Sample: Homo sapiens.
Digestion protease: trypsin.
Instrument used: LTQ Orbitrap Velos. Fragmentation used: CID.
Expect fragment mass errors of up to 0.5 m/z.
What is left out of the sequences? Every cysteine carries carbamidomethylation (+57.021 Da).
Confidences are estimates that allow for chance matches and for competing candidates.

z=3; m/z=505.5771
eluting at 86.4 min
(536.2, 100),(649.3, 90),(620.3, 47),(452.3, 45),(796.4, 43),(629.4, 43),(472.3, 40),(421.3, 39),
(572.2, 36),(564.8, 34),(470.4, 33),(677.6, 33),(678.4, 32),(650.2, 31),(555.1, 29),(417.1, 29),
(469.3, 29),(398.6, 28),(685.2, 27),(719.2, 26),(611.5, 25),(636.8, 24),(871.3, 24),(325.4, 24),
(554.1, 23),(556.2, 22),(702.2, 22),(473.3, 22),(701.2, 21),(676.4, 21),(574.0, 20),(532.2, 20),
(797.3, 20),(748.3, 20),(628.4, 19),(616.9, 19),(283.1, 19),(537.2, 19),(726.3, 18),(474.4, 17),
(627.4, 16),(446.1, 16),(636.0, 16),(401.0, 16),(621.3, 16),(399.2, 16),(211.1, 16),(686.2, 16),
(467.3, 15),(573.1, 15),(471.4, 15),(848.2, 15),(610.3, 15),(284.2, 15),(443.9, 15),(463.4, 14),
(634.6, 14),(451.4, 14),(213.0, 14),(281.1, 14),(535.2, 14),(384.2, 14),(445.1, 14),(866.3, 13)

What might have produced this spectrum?
CPENAFFLDHVR(+10.01)
Estimated probability: 0.99
Could also be: none in contention

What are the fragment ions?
{"y3": 421.3, "y4": 536.2, "y5": 649.3, "y6": 796.4, "y7++": 472.3, "y9++": 564.8, "y10++": 629.4, "y11++": 677.6, "y11+++": 452.3, "b5": 572.2, "b6": 719.2, "b7": 866.3, "b5-NH3": 555.1, "y4 M+1": 537.2, "b5 M+1": 573.1, "y5 M+1": 650.2, "y6 M+1": 797.3}

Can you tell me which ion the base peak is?
Ion: y4. m/z: 536.2. Corresponds to the last 4 residues (DHVR), charge 1+.

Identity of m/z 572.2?
m/z 572.2 represents b5, namely the first 5 residues (CPENA), charge 1+.